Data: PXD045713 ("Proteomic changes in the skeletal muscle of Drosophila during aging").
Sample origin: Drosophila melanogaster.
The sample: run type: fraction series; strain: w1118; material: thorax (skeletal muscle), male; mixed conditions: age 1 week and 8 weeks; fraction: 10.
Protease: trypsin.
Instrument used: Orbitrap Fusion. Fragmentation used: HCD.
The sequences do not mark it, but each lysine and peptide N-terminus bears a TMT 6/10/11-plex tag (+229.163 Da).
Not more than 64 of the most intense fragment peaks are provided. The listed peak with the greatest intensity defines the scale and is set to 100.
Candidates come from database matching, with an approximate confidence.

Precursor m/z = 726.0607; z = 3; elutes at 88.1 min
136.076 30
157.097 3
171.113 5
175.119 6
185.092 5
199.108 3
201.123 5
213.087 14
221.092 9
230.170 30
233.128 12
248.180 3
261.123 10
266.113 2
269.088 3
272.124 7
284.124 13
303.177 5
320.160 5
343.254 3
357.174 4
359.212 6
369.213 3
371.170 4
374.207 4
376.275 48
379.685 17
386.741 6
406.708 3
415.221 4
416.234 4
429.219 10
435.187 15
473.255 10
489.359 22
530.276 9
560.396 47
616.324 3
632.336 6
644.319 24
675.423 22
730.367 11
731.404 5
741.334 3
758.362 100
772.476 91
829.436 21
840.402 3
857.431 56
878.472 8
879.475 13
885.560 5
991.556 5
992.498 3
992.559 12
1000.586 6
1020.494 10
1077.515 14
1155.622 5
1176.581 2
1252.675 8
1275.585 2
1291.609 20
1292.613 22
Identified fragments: 136.076 = Imm-Y, 157.097 = int GV, 185.092 = int PD-CO, 213.087 = int PD, 221.092 = int YG, 230.170 = cleaved tag, 272.124 = int GVD, 284.124 = int PDA, 320.160 = int VYG, 359.212 = b1, 376.275 = y1, 386.741 = y5^2, 416.234 = b2, 435.187 = int YGVD, 473.255 = b3, 489.359 = y2, 530.276 = b4, 560.396 = y3, 616.324 = a5, 644.319 = b5, 675.423 = y4, 730.367 = a6, 741.334 = b6-NH3, 758.362 = b6, 772.476 = y5, 829.436 = a7, 840.402 = b7-NH3, 857.431 = b7, 885.560 = y6, 992.498 = a8, 1000.586 = y7, 1020.494 = b8, 1077.515 = b9, 1176.581 = b10, 1291.609 = b11, 1292.613 = b11+i
Top hit: EGGGNNVYGVDIPDALK (prob. 99%)
Precursor mass error: +1.2 ppm
Matched intensity: 80%
Bonds covered: 16 of 16
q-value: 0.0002
Measured neutral mass: 2175.160 Da
Order taken from the database: none